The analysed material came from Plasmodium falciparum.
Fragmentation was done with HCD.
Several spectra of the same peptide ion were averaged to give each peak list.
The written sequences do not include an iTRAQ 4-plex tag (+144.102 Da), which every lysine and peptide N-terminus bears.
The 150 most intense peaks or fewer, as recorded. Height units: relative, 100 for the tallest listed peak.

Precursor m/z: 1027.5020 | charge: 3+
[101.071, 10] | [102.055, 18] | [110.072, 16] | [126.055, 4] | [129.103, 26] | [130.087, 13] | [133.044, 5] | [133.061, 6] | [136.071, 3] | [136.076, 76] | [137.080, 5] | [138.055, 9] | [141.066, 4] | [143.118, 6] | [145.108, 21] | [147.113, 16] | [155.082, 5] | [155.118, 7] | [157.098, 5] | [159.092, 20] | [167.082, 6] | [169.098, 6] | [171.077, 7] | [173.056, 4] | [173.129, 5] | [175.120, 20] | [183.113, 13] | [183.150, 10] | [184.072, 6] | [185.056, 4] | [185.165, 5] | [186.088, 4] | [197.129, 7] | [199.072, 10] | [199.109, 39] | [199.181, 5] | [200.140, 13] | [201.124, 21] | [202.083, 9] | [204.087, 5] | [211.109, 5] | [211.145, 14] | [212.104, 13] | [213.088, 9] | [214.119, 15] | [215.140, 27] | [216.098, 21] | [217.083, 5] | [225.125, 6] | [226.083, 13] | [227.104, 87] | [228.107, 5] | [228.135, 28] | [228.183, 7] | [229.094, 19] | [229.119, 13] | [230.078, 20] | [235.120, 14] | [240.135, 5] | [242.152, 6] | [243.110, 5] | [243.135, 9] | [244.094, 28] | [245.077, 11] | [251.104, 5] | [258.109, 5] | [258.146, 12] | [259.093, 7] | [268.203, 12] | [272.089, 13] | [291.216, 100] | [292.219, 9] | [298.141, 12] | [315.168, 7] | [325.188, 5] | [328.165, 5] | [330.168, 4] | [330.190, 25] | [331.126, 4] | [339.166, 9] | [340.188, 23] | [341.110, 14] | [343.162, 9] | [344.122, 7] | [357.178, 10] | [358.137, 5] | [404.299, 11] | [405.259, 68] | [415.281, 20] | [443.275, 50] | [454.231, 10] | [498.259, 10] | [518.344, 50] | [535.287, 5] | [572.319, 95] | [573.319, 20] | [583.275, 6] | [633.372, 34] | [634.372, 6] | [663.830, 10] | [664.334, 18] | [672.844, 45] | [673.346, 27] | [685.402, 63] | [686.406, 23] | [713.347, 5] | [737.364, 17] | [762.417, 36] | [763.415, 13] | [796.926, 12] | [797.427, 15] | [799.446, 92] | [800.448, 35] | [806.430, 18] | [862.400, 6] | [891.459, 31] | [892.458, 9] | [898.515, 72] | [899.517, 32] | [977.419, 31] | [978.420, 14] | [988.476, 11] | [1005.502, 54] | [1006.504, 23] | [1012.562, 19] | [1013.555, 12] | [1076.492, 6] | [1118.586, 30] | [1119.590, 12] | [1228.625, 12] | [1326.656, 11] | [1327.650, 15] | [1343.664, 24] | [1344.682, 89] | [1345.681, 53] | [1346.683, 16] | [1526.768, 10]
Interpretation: ANIELNVNTDDIS(+79.97)IPEINEEDINK 98%
Modifications: phosphorylation on S13; Molecular formula: C122[13C]6H211N32[15N]2O51P; Calculated monoisotopic mass: 3079.4842 Da; Order not fixed by the main ion series: A1-N2, T9-D10, I12-I14, P15-E16
Matched peaks: [(102.055, "imm(E)"), (145.108, "intact tag"), (183.150, "internal IP-CO"), (199.072, "internal TD-H2O"), (199.109, "internal PE-CO"), (200.140, "internal NI-CO"), (201.124, "internal DI-CO"), (211.145, "internal IP"), (214.119, "internal NV"), (215.140, "internal IE-CO"), (216.098, "internal NT"), (217.083, "internal TD"), (225.125, "internal IE-H2O"), (226.083, "internal NE-H2O"), (227.104, "internal PE"), (228.107, "internal PE isotope"), (228.135, "internal NI"), (229.119, "internal DI"), (243.135, "internal IE"), (244.094, "internal NE"), (245.077, "internal ED"), (259.093, "internal EE"), (291.216, "y1"), (292.219, "y1 isotope"), (315.168, "internal VNT"), (328.165, "internal NVN"), (330.190, "b2"), (331.126, "internal NTD"), (339.166, "internal NIE-H2O"), (340.188, "internal IPE"), (343.162, "internal DIN"), (357.178, "internal NIE"), (405.259, "y2"), (415.281, "a3"), (443.275, "b3"), (454.231, "internal PEIN"), (518.344, "y3"), (572.319, "b4"), (573.319, "b4 isotope"), (583.275, "internal PEINE"), (633.372, "y4"), (634.372, "y4 isotope"), (664.334, "y10-NH3^2+"), (672.844, "y10^2+"), (673.346, "y10^2+ isotope"), (685.402, "b5"), (686.406, "b5 isotope"), (762.417, "y5"), (763.415, "y5 isotope"), (799.446, "b6"), (800.448, "b6 isotope"), (891.459, "y6"), (892.458, "y6 isotope"), (898.515, "b7"), (899.517, "b7 isotope"), (988.476, "y7-NH3"), (1005.502, "y7"), (1006.504, "y7 isotope"), (1012.562, "b8"), (1013.555, "b8 isotope"), (1118.586, "y8"), (1119.590, "y8 isotope"), (1228.625, "b10"), (1327.650, "y10-NH3"), (1343.664, "b11"), (1344.682, "y10"), (1345.681, "y10 isotope"), (1346.683, "y10 2nd isotope")]